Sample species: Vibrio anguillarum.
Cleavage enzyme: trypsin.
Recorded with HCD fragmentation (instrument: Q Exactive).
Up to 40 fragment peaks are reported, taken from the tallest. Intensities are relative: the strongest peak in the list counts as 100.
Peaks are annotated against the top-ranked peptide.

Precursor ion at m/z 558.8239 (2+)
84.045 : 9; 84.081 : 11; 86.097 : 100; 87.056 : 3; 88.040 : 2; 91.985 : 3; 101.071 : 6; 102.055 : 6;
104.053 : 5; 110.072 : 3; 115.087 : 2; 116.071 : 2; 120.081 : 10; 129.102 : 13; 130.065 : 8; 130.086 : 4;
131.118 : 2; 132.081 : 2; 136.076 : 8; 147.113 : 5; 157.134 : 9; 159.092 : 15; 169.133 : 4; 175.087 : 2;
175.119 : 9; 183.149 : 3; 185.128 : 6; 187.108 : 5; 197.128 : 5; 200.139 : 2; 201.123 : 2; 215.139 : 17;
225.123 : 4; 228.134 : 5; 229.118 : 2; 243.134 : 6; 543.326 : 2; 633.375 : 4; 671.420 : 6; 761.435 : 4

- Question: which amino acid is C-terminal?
  That is arginine (R).

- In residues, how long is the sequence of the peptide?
  Peptide length = 9 residues.

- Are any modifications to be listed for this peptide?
  None to report.

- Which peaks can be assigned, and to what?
  y1+ 175.119 | y5+ 633.375 | y6+ 761.435 | b2+ 243.134 | b2-H2O+ 225.123 | a1+ 102.055 | a2+ 215.139 | immonium E-H2O 84.045 | immonium L/I 86.097 | immonium Q 101.071 | immonium M 104.053

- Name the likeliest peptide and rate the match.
  * ELIQTMLLR (90%)

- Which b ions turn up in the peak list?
  b2.

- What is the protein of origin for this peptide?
  Ribonuclease R (rnr, A0A289GD70), residues 540 to 548.

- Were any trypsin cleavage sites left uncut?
  No, none.